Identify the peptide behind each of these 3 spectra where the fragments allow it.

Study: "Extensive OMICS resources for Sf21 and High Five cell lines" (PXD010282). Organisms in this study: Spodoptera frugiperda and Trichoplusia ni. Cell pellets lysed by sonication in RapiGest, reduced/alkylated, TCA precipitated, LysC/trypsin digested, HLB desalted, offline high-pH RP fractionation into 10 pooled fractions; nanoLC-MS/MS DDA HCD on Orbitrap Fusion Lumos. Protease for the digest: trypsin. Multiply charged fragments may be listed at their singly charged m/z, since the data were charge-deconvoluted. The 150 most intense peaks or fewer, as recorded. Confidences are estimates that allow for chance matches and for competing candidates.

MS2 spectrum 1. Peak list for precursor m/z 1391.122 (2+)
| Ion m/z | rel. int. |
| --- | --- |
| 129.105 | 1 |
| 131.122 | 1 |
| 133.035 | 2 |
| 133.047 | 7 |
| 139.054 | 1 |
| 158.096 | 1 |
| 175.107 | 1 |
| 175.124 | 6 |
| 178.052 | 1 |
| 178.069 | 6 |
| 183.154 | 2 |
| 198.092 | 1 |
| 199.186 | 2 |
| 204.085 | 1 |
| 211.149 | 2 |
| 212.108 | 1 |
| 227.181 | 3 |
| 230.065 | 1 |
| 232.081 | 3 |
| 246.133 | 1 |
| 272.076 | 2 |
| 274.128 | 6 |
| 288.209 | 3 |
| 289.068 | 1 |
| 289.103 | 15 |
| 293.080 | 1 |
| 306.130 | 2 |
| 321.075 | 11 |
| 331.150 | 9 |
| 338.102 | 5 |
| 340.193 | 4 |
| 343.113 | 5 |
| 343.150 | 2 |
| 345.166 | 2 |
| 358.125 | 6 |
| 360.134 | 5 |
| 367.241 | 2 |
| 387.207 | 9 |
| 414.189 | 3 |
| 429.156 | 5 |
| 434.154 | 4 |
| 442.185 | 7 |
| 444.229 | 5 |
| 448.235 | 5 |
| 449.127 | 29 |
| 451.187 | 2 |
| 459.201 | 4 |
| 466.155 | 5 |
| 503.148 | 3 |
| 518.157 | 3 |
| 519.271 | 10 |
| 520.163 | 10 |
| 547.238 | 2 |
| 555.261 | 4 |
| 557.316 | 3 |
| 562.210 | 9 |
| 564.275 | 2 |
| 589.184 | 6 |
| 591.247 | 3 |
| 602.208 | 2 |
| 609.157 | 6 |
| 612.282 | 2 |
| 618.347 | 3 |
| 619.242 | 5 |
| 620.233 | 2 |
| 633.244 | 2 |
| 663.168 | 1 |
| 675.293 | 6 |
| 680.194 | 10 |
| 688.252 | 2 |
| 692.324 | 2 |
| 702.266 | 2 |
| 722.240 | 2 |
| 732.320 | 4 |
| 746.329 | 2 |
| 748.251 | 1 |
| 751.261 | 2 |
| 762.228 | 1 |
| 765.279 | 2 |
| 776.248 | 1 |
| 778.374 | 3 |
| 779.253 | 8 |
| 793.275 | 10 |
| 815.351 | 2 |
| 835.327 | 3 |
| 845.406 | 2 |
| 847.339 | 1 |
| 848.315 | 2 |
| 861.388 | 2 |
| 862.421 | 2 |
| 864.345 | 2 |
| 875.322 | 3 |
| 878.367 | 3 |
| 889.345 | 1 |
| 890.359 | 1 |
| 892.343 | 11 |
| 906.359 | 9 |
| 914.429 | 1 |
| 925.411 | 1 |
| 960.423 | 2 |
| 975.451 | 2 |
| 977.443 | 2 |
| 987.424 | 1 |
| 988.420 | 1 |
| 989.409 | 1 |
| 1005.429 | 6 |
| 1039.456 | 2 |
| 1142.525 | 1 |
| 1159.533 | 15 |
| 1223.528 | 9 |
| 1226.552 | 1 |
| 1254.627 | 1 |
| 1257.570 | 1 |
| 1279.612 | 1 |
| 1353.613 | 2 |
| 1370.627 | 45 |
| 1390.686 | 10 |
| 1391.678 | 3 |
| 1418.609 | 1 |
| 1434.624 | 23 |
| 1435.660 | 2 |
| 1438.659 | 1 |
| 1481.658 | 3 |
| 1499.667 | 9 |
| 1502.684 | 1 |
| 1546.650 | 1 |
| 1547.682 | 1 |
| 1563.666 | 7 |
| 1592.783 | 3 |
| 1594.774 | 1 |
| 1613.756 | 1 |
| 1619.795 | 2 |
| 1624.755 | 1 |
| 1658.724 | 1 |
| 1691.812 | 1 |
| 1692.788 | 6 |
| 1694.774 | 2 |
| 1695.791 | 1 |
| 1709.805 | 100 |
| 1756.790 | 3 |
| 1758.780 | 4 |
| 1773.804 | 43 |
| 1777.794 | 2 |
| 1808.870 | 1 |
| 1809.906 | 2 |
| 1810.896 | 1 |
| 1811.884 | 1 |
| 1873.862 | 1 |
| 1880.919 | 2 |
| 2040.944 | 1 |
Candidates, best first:
1. ILC[Carbamidomethyl]C[Carbamidomethyl]QC[Carbamidomethyl]AVPIEPNPSNM[Oxidation]C[Carbamidomethyl]VAC[Carbamidomethyl]LR isolated at M+3 (0.99)
Cleavages seen: 15 of 22 | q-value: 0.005 | Measured neutral mass: 2780.229 Da (M+3 peak) | Order not fixed by the main ion series: I1-C3, P9-I10, P12-N13, P14-S15, C21-R23
Assigned peaks: 448.235 y3, 519.271 y4, 618.347 y5, 778.374 y6, 925.411 y7, 1039.456 y8, 1223.528 y10, 1434.624 y12, 1563.666 y13, 1773.804 y15, 387.207 b3, 547.238 b4, 675.293 b5, 835.327 b6, 906.359 b7, 1005.429 b8, 975.451 y8-CH4SO, 1159.533 y10-CH4SO, 1370.627 y12-CH4SO, 1499.667 y13-CH4SO, 1546.650 y13-NH3, 1658.724 y14-H2O, 1709.805 y15-CH4SO, 1756.790 y15-NH3, 1808.870 y16-CH4SO, 889.345 b7-NH3, 987.424 b8-H2O, 988.420 b8-NH3, 878.367 a7, 977.443 a8, 360.134 QC[Carbamidomethyl]A internal, 434.154 LC[Carbamidomethyl]C[Carbamidomethyl] internal, 444.229 VAC[Carbamidomethyl]L internal, 449.127 C[Carbamidomethyl]C[Carbamidomethyl]Q internal, 459.201 QC[Carbamidomethyl]AV internal, 520.163 C[Carbamidomethyl]QC[Carbamidomethyl]A internal, 562.210 LC[Carbamidomethyl]C[Carbamidomethyl]Q internal, 609.157 C[Carbamidomethyl]C[Carbamidomethyl]QC[Carbamidomethyl] internal

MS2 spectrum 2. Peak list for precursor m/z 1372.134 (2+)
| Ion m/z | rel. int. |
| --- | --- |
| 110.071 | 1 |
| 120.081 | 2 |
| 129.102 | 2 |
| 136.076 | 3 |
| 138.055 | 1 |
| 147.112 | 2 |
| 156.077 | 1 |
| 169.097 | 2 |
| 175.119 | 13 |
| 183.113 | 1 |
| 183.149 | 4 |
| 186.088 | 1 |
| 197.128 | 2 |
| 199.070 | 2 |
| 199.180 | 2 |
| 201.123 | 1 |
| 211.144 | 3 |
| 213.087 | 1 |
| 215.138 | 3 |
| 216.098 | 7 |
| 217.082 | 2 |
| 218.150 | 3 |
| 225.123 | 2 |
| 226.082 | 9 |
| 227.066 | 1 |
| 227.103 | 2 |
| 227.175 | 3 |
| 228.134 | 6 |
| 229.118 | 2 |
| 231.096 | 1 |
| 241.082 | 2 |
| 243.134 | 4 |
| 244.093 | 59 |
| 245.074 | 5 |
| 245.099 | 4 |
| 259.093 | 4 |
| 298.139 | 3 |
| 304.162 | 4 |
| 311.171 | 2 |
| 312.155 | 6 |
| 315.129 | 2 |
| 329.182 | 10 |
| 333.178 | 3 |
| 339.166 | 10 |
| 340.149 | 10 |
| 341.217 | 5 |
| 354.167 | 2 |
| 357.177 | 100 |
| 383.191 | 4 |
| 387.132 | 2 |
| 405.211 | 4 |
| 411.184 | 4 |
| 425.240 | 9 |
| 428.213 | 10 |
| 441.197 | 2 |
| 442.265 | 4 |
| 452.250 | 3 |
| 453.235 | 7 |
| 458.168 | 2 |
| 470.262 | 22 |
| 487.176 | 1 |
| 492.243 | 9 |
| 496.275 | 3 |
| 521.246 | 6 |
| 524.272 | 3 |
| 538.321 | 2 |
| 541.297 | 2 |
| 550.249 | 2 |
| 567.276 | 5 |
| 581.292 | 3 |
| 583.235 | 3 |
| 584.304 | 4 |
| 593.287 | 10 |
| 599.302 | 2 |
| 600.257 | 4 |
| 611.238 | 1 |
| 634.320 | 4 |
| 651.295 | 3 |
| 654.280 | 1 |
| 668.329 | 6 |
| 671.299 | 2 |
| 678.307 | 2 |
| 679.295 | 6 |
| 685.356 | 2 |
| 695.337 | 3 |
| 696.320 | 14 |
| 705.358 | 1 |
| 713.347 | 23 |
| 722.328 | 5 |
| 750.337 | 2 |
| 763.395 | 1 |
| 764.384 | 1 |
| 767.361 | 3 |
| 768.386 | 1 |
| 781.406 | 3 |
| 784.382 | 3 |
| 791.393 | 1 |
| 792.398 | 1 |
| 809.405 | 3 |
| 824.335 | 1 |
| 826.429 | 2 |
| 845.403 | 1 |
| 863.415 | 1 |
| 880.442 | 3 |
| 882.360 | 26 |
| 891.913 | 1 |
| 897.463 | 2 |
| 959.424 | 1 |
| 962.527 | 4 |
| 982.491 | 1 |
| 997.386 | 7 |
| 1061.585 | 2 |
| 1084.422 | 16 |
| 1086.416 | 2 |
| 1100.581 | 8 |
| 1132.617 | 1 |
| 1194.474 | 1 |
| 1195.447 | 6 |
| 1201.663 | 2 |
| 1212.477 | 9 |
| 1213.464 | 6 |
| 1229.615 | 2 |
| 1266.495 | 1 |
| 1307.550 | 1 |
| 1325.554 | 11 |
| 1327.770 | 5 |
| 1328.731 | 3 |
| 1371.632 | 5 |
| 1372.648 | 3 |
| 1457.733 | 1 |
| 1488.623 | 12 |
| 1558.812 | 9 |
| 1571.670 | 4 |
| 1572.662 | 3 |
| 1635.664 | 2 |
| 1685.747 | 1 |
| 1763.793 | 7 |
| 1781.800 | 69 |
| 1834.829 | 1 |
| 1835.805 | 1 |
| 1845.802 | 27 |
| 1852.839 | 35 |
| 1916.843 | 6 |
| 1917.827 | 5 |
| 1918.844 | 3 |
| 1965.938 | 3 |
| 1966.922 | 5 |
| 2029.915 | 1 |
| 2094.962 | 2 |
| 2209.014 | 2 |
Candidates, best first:
1. NELLNEIAPIM[Oxidation]YLQSDC[Carbamidomethyl]ETSTER isolated at M+1 (0.99)
Cleavages seen: 20 of 22 | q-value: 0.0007 | Measured neutral mass: 2742.253 Da (M+1 peak) | Order not fixed by the main ion series: N1-E2, P9-I10
Assigned peaks: 175.119 y1, 304.162 y2, 405.211 y3, 492.243 y4, 593.287 y5, 722.328 y6, 882.360 y7, 997.386 y8, 1084.422 y9, 1212.477 y10, 1325.554 y11, 1488.623 y12, 1635.664 y13, 1845.802 y15, 1916.843 y16, 2029.915 y17, 244.093 b2, 357.177 b3, 470.262 b4, 584.304 b5, 713.347 b6, 826.429 b7, 897.463 b8, 1194.474 y10-H2O, 1195.447 y10-NH3, 1307.550 y11-H2O, 654.280 y11-H2O++, 1571.670 y13-CH4SO, 1781.800 y15-CH4SO, 1852.839 y16-CH4SO, 2094.962 y18-CH4SO, 2209.014 y19-CH4SO, 226.082 b2-H2O, 227.066 b2-NH3, 339.166 b3-H2O, 340.149 b3-NH3, 452.250 b4-H2O, 453.235 b4-NH3, 567.276 b5-NH3, 695.337 b6-H2O, 696.320 b6-NH3, 809.405 b7-NH3, 880.442 b8-NH3, 216.098 a2, 329.182 a3, 442.265 a4, 685.356 a6, 1371.632 precursor++, 169.097 AP internal, 183.149 PI-CO internal, 199.180 LL-CO internal, 211.144 PI internal, 213.087 ET-H2O internal, 215.138 EL-CO internal, 225.123 EL-H2O internal, 227.175 LL internal, 228.134 LN internal, 231.096 ET internal, 243.134 EL internal, 341.217 LLN internal, 428.213 NEIA internal, 521.246 PIM[Oxidation]Y internal, 136.076 imm. Y, 245.099 b2 isotope, 1572.662 y13-CH4SO isotope

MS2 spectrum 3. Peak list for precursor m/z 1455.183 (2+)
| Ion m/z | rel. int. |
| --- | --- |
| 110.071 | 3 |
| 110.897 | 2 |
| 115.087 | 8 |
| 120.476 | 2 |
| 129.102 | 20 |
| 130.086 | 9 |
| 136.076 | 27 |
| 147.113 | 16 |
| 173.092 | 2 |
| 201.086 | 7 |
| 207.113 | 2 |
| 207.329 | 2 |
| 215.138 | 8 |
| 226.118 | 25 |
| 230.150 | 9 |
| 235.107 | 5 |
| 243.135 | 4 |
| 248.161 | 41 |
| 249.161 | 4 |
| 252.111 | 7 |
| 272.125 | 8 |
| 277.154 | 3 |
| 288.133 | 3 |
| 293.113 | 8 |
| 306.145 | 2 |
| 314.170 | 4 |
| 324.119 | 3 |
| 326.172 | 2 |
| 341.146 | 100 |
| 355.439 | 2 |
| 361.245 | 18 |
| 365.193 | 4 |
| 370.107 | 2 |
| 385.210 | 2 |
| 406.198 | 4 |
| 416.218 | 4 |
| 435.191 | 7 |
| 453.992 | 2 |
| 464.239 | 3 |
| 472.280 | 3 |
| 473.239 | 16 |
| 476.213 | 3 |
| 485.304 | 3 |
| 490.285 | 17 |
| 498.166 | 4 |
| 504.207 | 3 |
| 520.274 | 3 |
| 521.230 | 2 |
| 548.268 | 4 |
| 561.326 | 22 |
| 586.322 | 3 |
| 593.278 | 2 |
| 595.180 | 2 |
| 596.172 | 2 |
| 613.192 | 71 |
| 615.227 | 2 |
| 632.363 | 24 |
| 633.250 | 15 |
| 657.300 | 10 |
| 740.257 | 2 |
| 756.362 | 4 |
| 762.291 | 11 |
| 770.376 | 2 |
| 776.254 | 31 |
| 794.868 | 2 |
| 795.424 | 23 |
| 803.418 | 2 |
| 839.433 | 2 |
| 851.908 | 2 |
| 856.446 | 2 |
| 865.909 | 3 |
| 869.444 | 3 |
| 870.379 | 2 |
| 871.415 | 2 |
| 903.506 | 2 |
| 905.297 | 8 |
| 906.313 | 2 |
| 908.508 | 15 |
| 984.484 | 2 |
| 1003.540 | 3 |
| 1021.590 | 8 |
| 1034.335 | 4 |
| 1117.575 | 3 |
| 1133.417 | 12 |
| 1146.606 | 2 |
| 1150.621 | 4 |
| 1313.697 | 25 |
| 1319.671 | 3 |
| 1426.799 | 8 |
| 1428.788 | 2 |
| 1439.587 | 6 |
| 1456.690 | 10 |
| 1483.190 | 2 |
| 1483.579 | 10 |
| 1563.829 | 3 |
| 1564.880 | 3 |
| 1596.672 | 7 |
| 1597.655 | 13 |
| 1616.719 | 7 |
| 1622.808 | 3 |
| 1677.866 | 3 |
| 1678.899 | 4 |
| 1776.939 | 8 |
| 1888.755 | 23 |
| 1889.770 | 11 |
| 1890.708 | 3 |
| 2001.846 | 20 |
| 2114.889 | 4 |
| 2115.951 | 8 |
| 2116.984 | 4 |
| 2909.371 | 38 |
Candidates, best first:
1. C[Pyro-carbamidomethyl]EPQDYEEVVNHLYEILYAAEITK (0.70)
Measured neutral mass: 2908.351 Da
Assigned peaks: 147.113 y1, 248.161 y2, 361.245 y3, 490.285 y4, 561.326 y5, 632.363 y6, 795.424 y7, 908.508 y8, 1021.590 y9, 1150.621 y10, 1313.697 y11, 1426.799 y12, 1563.829 y13, 1677.866 y14, 839.433 y14++, 1776.939 y15, 370.107 b3, 498.166 b4, 613.192 b5, 776.254 b6, 905.297 b7, 1034.335 b8, 1133.417 b9, 1483.579 b12, 1596.672 b13, 1888.755 b15, 2001.846 b16, 129.102 y1-H2O, 130.086 y1-NH3, 230.150 y2-H2O, 472.280 y4-H2O, 595.180 b5-H2O, 596.172 b5-NH3, 173.092 AE-CO internal, 201.086 AE internal, 207.113 YA-CO internal, 215.138 IT internal, 226.118 PQ internal, 235.107 YA internal, 243.135 EI internal, 249.161 LY-CO internal, 252.111 NH internal, 272.125 AAE internal, 277.154 LY internal, 293.113 YE internal, 306.145 YAA internal, 314.170 AEI internal, 341.146 PQD internal, 365.193 NHL internal, 385.210 AAEI internal, 406.198 LYE internal, 504.207 PQDY internal, 633.250 PQDYE internal, 762.291 PQDYEE internal, 110.071 imm. H, 136.076 imm. Y, 1889.770 b15 isotope